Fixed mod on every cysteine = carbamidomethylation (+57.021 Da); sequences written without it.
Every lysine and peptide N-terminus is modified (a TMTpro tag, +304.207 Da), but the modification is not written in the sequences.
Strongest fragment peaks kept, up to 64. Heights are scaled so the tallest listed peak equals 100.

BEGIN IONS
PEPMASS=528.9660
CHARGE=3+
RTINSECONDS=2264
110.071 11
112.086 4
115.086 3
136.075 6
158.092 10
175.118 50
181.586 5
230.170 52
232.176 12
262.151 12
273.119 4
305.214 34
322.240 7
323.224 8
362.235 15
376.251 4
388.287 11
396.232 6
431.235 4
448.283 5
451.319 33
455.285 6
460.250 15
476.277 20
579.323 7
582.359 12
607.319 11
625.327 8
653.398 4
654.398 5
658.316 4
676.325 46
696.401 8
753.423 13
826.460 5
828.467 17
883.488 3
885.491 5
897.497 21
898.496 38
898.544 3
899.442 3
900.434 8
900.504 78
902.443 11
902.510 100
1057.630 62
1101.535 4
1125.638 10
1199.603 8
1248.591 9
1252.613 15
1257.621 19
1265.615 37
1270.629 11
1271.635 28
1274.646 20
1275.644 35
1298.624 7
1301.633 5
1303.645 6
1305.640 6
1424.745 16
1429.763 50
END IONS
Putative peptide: GKDSELGDR - probable, 90%
Modifications: only the fixed ones | Molecular formula: C54[13C]14H115N15[15N]4O23 | Precursor mass error: -0.2 ppm | Cleavages seen: 4 of 8 | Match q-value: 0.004 | Protein's organism: Mus musculus | Stretches of unproven order: K2-D3, S4-E5, L6-D8
Peak identities: 175.118: y1, 676.325: y6, 305.214: tag ion, 362.235: b1, 460.250: y4, 1125.638: b5, 158.092: y1-NH3, 455.285: b3^2, 112.086: R-NH3 immonium, 273.119: y2-NH3, 658.316: y6-H2O

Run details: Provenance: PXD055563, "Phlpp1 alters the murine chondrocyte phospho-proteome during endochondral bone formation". The material is from Mus musculus. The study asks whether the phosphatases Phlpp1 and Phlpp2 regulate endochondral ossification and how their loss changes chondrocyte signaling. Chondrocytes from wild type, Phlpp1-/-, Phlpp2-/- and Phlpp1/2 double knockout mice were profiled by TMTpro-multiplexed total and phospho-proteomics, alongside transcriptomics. Sample details: material: chondrocytes; extract: total protein (unenriched); fraction: 11. Protease for the digest: trypsin. MS/MS acquired on Orbitrap Fusion Lumos.